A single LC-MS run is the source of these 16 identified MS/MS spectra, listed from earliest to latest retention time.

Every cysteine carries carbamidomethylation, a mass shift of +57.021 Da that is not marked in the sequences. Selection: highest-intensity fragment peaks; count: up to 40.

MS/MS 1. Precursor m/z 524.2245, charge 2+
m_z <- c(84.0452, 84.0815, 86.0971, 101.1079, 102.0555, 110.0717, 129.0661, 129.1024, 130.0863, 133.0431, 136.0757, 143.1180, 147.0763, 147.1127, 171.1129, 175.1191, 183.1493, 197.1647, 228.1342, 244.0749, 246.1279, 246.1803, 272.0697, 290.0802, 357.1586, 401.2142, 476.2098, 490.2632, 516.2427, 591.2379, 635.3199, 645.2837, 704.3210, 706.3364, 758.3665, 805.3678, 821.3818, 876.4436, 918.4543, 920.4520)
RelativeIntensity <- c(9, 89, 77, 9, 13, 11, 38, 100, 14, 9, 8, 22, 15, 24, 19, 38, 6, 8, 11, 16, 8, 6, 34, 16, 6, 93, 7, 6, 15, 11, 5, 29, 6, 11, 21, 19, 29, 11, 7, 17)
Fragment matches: 175.1191 y1+, 401.2142 y3+, 516.2427 y4+, 645.2837 y5+, 758.3665 y6+, 290.0802 b2+, 272.0697 b2-H2O+, 102.0555 a1+, 84.0452 E-H2O immonium, 86.0971 L/I immonium, 133.0431 C(cam) immonium
Proposed peptide: ECIEDPER 99%
Source protein: Dihydrolipoyllysine-residue succinyltransferase component of 2-oxoglutarate dehydrogenase complex (sucB, Q1CZK2)
Protein positions: 386-393
Observed mass: 1046.434 Da
Order taken from the database: E1-C2, P6-E7

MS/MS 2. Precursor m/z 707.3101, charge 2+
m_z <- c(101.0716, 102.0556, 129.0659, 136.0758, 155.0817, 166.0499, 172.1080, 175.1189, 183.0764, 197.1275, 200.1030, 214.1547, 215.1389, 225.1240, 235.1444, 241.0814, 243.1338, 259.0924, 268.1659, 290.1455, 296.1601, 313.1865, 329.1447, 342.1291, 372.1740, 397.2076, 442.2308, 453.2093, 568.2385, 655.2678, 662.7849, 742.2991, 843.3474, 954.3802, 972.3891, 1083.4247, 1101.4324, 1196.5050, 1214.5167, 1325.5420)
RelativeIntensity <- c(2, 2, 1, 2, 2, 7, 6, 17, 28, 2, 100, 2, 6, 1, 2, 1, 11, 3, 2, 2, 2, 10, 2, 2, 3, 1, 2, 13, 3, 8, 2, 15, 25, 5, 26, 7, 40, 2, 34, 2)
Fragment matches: 175.1189 y1+, 290.1455 y2+, 453.2093 y3+, 568.2385 y4+, 655.2678 y5+, 742.2991 y6+, 843.3474 y7+, 972.3891 y8+, 1101.4324 y9+, 1214.5167 y10+, 200.1030 b2+, 313.1865 b3+, 442.2308 b4+, 954.3802 y8-H2O+, 1083.4247 y9-H2O+, 1196.5050 y10-H2O+, 1325.5420 y11-NH3+, 662.7849 y11-H2O++, 183.0764 b2-NH3+, 296.1601 b3-NH3+, 172.1080 a2+, 215.1389 internal-IE-CO, 225.1240 internal-IE-H2O, 241.0814 internal-EE-H2O, 243.1338 internal-IE, 259.0924 internal-EE, 372.1740 internal-IEE, 101.0716 Q immonium, 102.0556 E immonium, 136.0758 Y immonium
Proposed peptide: AQIEETSSDYDR 99%
Source protein: Chaperonin GroEL 2 (groEL2, Q1D2S1)
Protein positions: 350-361
Observed mass: 1412.606 Da
Order taken from the database: A1-Q2

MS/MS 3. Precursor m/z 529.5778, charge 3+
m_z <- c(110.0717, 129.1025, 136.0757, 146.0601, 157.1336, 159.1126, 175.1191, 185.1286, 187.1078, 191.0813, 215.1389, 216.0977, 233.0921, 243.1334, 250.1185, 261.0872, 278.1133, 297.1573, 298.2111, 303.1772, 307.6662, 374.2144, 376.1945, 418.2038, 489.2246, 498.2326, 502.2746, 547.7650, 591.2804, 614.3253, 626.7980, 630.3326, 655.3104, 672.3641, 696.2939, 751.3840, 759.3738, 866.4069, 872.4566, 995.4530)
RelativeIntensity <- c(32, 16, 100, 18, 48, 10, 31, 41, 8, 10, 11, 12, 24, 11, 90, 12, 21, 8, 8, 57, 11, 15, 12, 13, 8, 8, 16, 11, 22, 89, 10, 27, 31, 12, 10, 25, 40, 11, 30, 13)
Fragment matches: 175.1191 y1+, 303.1772 y3+, 418.2038 y4+, 614.3253 y6+, 307.6662 y6++, 751.3840 y7+, 376.1945 y7++, 866.4069 y8+, 995.4530 y9+, 498.2326 y9++, 547.7650 y10++, 591.2804 y11++, 626.7980 y12++, 655.3104 y13++, 278.1133 b2+, 489.2246 y9-H2O++, 261.0872 b2-NH3+, 250.1185 a2+, 159.1126 internal-SV-CO, 187.1078 internal-SV, 216.0977 internal-GAS, 110.0717 H immonium, 136.0757 Y immonium
Proposed peptide: NYGASVEDHPVDAGR 99%
Source protein: Isoquinoline 1-oxidoreductase, beta subunit (iorB, Q1D2Y3)
Protein positions: 573-587
Observed mass: 1585.712 Da
Order taken from the database: N1-Y2, P10-V11, A13-G14

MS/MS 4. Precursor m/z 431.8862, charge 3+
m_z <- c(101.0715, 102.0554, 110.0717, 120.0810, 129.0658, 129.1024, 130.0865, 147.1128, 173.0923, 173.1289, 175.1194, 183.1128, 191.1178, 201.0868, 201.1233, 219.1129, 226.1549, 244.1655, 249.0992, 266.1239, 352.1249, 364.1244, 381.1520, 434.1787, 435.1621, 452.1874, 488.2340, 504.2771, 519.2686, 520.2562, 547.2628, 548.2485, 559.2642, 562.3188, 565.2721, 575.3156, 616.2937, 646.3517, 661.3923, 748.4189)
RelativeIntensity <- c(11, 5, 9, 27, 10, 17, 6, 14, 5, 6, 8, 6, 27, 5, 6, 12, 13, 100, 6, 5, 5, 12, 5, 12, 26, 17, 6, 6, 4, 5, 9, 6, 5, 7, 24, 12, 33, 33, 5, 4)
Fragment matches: 147.1128 y1+, 244.1655 y2+, 488.2340 y4+, 616.2937 y6+, 266.1239 b2+, 381.1520 b3+, 452.1874 b4+, 565.2721 b5+, 129.1024 y1-H2O+, 130.0865 y1-NH3+, 226.1549 y2-H2O+, 249.0992 b2-NH3+, 364.1244 b3-NH3+, 434.1787 b4-H2O+, 435.1621 b4-NH3+, 547.2628 b5-H2O+, 548.2485 b5-NH3+, 101.0715 a1+, 129.0658 internal-GA, 173.0923 internal-AE-CO, 201.0868 internal-AE, 102.0554 E immonium, 110.0717 H immonium
Proposed peptide: QHDALLGAEDPK 99%
Source protein: Propionyl-CoA carboxylase, alpha subunit (pccA, Q1DDA2)
Protein positions: 445-456
Observed mass: 1292.637 Da
Order taken from the database: Q1-H2, G7-A8, E9-D10

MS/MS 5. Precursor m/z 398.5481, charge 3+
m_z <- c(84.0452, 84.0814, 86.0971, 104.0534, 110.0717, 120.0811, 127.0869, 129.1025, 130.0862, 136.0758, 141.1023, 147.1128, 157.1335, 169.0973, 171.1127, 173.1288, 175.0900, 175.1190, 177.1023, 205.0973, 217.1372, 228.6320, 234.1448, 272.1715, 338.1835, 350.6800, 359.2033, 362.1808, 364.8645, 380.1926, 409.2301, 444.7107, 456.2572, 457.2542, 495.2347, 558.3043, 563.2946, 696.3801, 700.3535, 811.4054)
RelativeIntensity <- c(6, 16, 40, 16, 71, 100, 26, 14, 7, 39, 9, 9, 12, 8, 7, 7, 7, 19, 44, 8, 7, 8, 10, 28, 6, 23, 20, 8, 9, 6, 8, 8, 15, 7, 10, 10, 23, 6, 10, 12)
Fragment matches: 175.1190 y1+, 272.1715 y2+, 409.2301 y3+, 696.3801 y6+, 811.4054 y7+, 364.8645 y10+++, 171.1127 a2+, 338.1835 internal-SLH, 86.0971 L/I immonium, 110.0717 H immonium
Proposed peptide: TPALDSSLHPR 99%
Source protein: Uncharacterized protein (MXAN_6198, Q1CZ44)
Protein positions: 144-154
Observed mass: 1192.622 Da
Order taken from the database: P2-L4, S6-L8

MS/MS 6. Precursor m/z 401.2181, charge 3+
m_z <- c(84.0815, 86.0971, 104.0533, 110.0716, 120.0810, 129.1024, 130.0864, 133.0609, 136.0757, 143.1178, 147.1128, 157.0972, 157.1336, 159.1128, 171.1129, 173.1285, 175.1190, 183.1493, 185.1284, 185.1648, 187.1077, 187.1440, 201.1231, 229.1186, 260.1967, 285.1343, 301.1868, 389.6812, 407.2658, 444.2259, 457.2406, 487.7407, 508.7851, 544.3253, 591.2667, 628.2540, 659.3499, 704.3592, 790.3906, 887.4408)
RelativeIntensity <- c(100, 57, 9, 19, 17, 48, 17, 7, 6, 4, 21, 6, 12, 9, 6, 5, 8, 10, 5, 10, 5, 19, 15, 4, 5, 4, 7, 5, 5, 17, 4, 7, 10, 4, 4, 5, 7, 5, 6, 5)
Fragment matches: 147.1128 y1+, 260.1967 y2+, 407.2658 y3+, 544.3253 y4+, 659.3499 y5+, 790.3906 y6+, 887.4408 y7+, 444.2259 y7++, 487.7407 y8++, 129.1024 y1-H2O+, 130.0864 y1-NH3+, 389.6812 b7-NH3++, 628.2540 internal-PMDHF, 84.0815 K-NH3 immonium, 86.0971 L/I immonium, 104.0533 M immonium, 110.0716 H immonium, 120.0810 F immonium
Proposed peptide: KVSPMDHFIK 99%
Source protein: Signal recognition particle protein (ffh, Q1D2W0)
Protein positions: 77-86
Observed mass: 1200.632 Da
Order taken from the database: K1-V2

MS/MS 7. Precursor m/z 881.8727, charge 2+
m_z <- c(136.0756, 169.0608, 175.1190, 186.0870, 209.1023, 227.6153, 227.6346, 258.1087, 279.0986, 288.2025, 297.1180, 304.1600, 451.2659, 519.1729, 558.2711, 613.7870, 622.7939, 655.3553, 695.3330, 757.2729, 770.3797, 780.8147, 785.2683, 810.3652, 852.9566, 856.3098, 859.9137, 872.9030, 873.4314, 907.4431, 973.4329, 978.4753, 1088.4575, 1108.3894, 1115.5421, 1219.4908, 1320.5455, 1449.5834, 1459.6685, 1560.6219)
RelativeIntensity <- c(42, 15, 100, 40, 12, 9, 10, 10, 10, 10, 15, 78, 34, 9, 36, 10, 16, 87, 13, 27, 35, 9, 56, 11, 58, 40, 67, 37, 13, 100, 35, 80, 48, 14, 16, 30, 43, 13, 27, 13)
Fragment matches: 175.1190 y1+, 288.2025 y2+, 451.2659 y3+, 695.3330 y5+, 810.3652 y6+, 973.4329 y7+, 1088.4575 y8+, 1219.4908 y9+, 1320.5455 y10+, 1449.5834 y11+, 186.0870 b2+, 1560.6219 y12-NH3+, 780.8147 y12-NH3++, 169.0608 b2-NH3+, 297.1180 b3-NH3+, 136.0756 Y immonium
Proposed peptide: GQQETMDYDEDYIR 90%
Source protein: Lysine--tRNA ligase (lysS, Q1D380)
Protein positions: 461-474
Observed mass: 1761.731 Da
Order taken from the database: G1-Q2, E10-D11

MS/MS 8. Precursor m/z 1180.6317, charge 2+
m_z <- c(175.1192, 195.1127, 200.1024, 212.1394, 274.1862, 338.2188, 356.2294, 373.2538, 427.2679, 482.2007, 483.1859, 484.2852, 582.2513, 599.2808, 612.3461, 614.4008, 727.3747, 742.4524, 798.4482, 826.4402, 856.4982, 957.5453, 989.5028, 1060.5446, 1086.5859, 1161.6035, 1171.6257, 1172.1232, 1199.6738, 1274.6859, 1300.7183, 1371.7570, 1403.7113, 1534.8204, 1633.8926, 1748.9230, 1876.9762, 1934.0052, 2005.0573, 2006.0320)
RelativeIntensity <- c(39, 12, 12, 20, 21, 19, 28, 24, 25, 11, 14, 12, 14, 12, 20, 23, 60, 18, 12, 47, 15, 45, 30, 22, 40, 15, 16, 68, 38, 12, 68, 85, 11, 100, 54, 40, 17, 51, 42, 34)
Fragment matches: 175.1192 y1+, 274.1862 y2+, 373.2538 y3+, 614.4008 y6+, 742.4524 y7+, 856.4982 y8+, 957.5453 y9+, 1086.5859 y10+, 1199.6738 y11+, 1300.7183 y12+, 1371.7570 y13+, 1534.8204 y14+, 1633.8926 y15+, 1748.9230 y16+, 1876.9762 y17+, 1934.0052 y18+, 2005.0573 y19+, 356.2294 b3+, 427.2679 b4+, 484.2852 b5+, 612.3461 b6+, 727.3747 b7+, 826.4402 b8+, 989.5028 b9+, 1060.5446 b10+, 1161.6035 b11+, 1274.6859 b12+, 1403.7113 b13+, 338.2188 b3-H2O+, 798.4482 a8+, 1171.6257 p-H2O++, 1172.1232 p-NH3++, 200.1024 internal-QA
Proposed peptide: KVQAGQDVYATLETNQGAIVVR 99%
Source protein: Peptidyl-prolyl cis-trans isomerase (MXAN_1176, Q1DD37)
Protein positions: 66-87
Observed mass: 2359.249 Da
Order taken from the database: K1-Q3, G17-I19

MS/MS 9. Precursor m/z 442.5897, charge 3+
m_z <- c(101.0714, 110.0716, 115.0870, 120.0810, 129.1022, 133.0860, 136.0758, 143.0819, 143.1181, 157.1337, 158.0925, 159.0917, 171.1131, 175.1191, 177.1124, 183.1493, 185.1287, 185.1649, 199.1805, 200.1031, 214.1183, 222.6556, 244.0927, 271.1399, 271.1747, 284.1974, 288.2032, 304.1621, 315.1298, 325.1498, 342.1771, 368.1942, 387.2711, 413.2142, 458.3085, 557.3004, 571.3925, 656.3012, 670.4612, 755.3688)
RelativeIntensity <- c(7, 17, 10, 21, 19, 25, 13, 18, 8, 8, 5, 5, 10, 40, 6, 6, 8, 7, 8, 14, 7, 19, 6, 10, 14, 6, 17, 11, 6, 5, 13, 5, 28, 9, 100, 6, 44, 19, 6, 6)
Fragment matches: 175.1191 y1+, 288.2032 y2+, 387.2711 y3+, 458.3085 y4+, 571.3925 y5+, 670.4612 y6+, 143.0819 b2+, 214.1183 b3+, 342.1771 b4+, 413.2142 b5+, 656.3012 b8+, 755.3688 b9+, 158.0925 y1-NH3+, 271.1747 y2-NH3+, 325.1498 b4-NH3+, 115.0870 a2+, 143.1181 internal-AV-CO, 157.1337 internal-IA-CO, 171.1131 internal-AV, 185.1287 internal-IA, 200.1031 internal-AQ, 244.0927 internal-GAD, 271.1399 internal-AAQ, 284.1974 internal-VIA, 315.1298 internal-AGAD, 101.0714 Q immonium
Proposed peptide: AAAQAGADVIAVIR 99%
Source protein: D-lysine 5,6-aminomutase, alpha subunit (kamD, Q1D462)
Protein positions: 171-184
Observed mass: 1324.747 Da
Order taken from the database: G6-D8

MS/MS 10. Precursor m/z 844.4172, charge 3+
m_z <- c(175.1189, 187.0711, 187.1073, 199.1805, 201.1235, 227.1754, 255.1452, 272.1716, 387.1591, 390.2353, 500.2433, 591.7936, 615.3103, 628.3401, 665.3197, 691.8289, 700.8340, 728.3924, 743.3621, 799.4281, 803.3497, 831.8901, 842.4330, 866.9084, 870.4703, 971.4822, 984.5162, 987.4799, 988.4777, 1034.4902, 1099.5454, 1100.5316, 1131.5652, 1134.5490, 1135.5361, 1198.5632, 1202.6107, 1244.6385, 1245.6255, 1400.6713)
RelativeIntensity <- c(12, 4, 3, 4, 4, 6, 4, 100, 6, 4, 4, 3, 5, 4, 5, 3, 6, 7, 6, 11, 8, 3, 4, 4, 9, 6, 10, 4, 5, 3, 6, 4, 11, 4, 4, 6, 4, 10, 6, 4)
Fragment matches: 175.1189 y1+, 272.1716 y2+, 615.3103 y5+, 728.3924 y6+, 799.4281 y7+, 870.4703 y8+, 984.5162 y9+, 1131.5652 y10+, 1202.6107 y11+, 387.1591 b3+, 500.2433 b4+, 628.3401 b5+, 743.3621 b6+, 842.4330 b7+, 971.4822 b8+, 1099.5454 b10+, 665.3197 b12++, 1400.6713 b13+, 700.8340 b13++, 866.9084 b16++, 255.1452 y2-NH3+, 591.7936 b11-H2O++, 691.8289 b13-H2O++, 187.0711 internal-EG
Proposed peptide: RDDLKDVEGATEAFNAALDLDPR 99%
Source protein: Adventurous gliding motility protein AgmK (agmK, Q1D2V1)
Protein positions: 3341-3363
Observed mass: 2530.230 Da
Order taken from the database: R1-D3, G9-A10, T11-E12, D19-D21

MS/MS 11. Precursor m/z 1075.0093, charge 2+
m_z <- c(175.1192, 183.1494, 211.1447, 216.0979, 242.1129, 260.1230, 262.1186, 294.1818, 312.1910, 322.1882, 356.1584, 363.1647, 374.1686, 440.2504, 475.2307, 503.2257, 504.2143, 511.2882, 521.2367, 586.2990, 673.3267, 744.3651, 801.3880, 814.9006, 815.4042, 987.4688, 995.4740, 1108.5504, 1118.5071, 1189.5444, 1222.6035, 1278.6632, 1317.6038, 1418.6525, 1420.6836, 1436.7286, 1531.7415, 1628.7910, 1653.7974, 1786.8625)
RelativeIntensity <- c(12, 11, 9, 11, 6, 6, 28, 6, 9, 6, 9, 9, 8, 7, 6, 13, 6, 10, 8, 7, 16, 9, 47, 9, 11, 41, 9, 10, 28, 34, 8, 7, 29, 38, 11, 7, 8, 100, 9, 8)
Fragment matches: 175.1192 y1+, 322.1882 y2+, 586.2990 y4+, 673.3267 y5+, 744.3651 y6+, 801.3880 y7+, 987.4688 y8+, 1118.5071 y9+, 1189.5444 y10+, 1317.6038 y11+, 1418.6525 y12+, 1531.7415 y13+, 1628.7910 y14+, 814.9006 y14++, 1786.8625 y16+, 262.1186 b2+, 363.1647 b3+, 521.2367 b5+, 503.2257 b5-H2O+, 504.2143 b5-NH3+, 183.1494 internal-PL-CO, 211.1447 internal-PL, 216.0979 internal-NT, 242.1129 internal-TGT-H2O, 260.1230 internal-TGT, 294.1818 internal-TPL-H2O, 312.1910 internal-TPL, 374.1686 internal-NTGT, 440.2504 internal-PLTQ, 511.2882 internal-PLTQA, 815.4042 y14++ iso1
Proposed peptide: FNTGTPLTQAMWGASTYFR 99%
Source protein: Uncharacterized protein (MXAN_1365, Q1DCK1)
Protein positions: 299-317
Observed mass: 2148.004 Da
Order taken from the database: F1-N2, G4-T5, T16-Y17

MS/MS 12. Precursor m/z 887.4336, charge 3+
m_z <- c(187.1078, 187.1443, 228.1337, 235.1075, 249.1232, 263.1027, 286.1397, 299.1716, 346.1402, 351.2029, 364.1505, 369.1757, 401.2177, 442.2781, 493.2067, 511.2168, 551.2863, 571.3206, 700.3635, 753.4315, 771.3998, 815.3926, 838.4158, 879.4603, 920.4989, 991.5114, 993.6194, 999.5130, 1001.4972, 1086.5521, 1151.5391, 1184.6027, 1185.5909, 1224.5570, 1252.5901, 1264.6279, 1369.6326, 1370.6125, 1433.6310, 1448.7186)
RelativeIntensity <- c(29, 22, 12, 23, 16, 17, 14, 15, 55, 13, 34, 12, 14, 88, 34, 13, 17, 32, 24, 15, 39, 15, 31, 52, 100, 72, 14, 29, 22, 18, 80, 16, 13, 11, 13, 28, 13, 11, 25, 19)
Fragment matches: 442.2781 y4+, 571.3206 y5+, 700.3635 y6+, 771.3998 y7+, 999.5130 y9+, 1433.6310 y13+, 187.1078 b2+, 1001.4972 b10+, 1369.6326 y13-CH4SO+, 286.1397 internal-IGD, 401.2177 internal-PFGV
Proposed peptide: SVIGDEPFGVLLGDDM[+15.9949]IDAEEPGIR 90%
Source protein: UTP--glucose-1-phosphate uridylyltransferase (galU, Q1DCE1)
Protein positions: 127-151
Observed mass: 2659.279 Da
Order taken from the database: S1-V2, I3-V10, G13-M16, I17-D18, P22-R25

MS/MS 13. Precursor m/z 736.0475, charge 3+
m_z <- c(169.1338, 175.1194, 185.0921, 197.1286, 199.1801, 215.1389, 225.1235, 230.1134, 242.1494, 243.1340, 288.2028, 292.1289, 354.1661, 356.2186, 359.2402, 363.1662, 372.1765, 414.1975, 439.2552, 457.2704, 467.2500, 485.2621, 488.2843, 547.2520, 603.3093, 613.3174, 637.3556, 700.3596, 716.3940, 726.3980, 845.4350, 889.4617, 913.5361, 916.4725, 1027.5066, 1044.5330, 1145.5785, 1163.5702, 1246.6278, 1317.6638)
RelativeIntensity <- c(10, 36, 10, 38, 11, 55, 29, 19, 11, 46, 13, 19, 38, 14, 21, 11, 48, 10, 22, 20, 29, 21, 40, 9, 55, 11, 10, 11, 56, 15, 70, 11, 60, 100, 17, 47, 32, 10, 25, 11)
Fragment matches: 175.1194 y1+, 288.2028 y2+, 359.2402 y3+, 488.2843 y4+, 603.3093 y5+, 716.3940 y6+, 845.4350 y7+, 916.4725 y8+, 1044.5330 y9+, 1145.5785 y10+, 1246.6278 y11+, 1317.6638 y12+, 243.1340 b2+, 372.1765 b3+, 485.2621 b4+, 726.3980 b7+, 889.4617 b8+, 1027.5066 y9-NH3+, 225.1235 b2-H2O+, 354.1661 b3-H2O+, 467.2500 b4-H2O+, 637.3556 b6-H2O+, 215.1389 a2+, 230.1134 internal-TQ, 242.1494 internal-LGA, 292.1289 internal-GAY, 356.2186 internal-LEI, 363.1662 internal-GAYA
Proposed peptide: ELEILGAYATTQAELDEALR 99%
Source protein: Oxidoreductase, zinc-binding dehydrogenase family (MXAN_4266, Q1D4I2)
Protein positions: 283-302
Observed mass: 2205.121 Da
Order taken from the database: E1-L2, L5-A7

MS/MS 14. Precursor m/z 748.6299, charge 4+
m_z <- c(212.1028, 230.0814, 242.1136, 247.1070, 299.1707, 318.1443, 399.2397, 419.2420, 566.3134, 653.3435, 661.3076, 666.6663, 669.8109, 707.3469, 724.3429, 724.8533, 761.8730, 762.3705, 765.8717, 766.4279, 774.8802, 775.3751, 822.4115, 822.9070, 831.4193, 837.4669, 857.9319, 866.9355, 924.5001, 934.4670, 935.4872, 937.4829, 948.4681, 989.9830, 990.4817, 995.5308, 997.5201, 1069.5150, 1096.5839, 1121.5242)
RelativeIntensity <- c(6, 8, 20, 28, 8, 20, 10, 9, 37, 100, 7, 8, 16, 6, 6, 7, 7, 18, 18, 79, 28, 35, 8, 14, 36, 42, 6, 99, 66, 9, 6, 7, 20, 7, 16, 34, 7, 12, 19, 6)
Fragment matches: 419.2420 y3+, 566.3134 y4+, 653.3435 y5+, 766.4279 y6+, 837.4669 y7+, 924.5001 y8+, 995.5308 y9+, 1096.5839 y10+, 724.3429 b14++, 774.8802 b15++, 831.4193 b16++, 866.9355 b17++, 948.4681 b18++, 765.8717 b15-H2O++, 822.4115 b16-H2O++, 857.9319 b17-H2O++, 989.9830 b19-H2O++, 775.3751 b15++ iso1, 822.9070 b16-H2O++ iso1, 990.4817 b19-H2O++ iso1
Proposed peptide: LPHFDGAVVTHGTDTLAYTASALSFMLR 90%
Source protein: asparaginase (ansA, Q1D1X2)
Protein positions: 74-101
Observed mass: 2990.490 Da
Order taken from the database: L1-D14, M26-R28

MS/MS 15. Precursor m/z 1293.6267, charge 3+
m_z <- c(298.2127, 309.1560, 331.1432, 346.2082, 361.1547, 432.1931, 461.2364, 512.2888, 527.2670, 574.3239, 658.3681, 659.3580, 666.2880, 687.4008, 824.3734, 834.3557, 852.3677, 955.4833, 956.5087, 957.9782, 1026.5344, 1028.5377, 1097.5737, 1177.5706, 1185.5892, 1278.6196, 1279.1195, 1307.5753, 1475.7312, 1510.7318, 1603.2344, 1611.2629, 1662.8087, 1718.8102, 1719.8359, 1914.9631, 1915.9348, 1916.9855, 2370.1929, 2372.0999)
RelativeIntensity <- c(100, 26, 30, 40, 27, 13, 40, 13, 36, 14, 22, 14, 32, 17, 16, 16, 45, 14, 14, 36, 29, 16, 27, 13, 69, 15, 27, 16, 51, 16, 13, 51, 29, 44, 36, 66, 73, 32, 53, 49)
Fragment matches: 346.2082 y3+, 461.2364 y4+, 574.3239 y5+, 687.4008 y6+, 1026.5344 y9+, 1097.5737 y10+, 1475.7312 y14+, 1718.8102 y16+, 1914.9631 y18+, 957.9782 y18++, 2370.1929 y23+, 1185.5892 y23++, 1278.6196 y24++, 1611.2629 y31++, 298.2127 b3+, 658.3681 b6+, 1510.7318 y29-NH3++, 331.1432 internal-AMQ, 361.1547 internal-MQT, 432.1931 internal-AMQT, 1279.1195 y24++ iso1
Proposed peptide: ILAMQTPSGGFGYWPGATEPVGWGSAYAAHMLLDAQK 90%
Source protein: Alpha-2-macroglobulin (MXAN_2417, Q1D9N6)
Protein positions: 1472-1508
Observed mass: 3877.858 Da
Order taken from the database: I1-A3, M4-T6, P7-Y13, P15-E19, P20-V21, G22-W23, G24-Y27, A29-M31, A35-K37

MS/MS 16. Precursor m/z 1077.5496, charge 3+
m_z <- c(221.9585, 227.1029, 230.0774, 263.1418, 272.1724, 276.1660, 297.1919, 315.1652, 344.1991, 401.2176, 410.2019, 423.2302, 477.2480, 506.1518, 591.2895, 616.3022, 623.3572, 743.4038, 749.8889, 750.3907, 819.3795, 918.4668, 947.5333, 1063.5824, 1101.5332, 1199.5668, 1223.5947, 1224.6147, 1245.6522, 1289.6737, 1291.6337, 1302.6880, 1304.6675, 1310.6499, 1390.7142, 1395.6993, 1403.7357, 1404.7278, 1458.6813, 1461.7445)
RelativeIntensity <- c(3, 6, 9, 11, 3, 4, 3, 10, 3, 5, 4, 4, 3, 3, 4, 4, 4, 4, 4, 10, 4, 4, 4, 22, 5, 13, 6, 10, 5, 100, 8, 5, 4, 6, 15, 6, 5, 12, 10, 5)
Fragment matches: 276.1660 y2+, 423.2302 y3+, 623.3572 y5+, 1063.5824 y9+, 1289.6737 y11+, 1390.7142 y12+, 1461.7445 y13+, 918.4668 y16++, 230.0774 b3+, 1199.5668 b13+, 1395.6993 b15+, 750.3907 b9-H2O+, 227.1029 internal-PE, 344.1991 internal-PVF
Proposed peptide: GDGLPAGVTSLCAPVFLNATPEPTLETVFTR 90%
Source protein: Lipoprotein (MXAN_4743, Q1D368)
Protein positions: 50-80
Observed mass: 3229.627 Da
Order taken from the database: G1-G3, L4-A13, P14-V15, F16-N18, P21-E22, P23-E26, T27-V28, T30-R31

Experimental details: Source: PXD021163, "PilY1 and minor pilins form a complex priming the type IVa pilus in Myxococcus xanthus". Sample: Myxococcus xanthus DK 1622. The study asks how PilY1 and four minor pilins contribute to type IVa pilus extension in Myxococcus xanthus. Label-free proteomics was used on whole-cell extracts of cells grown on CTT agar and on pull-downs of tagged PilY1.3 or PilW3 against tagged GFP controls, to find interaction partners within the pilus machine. Digestion: trypsin. Instrument of acquisition: Q Exactive.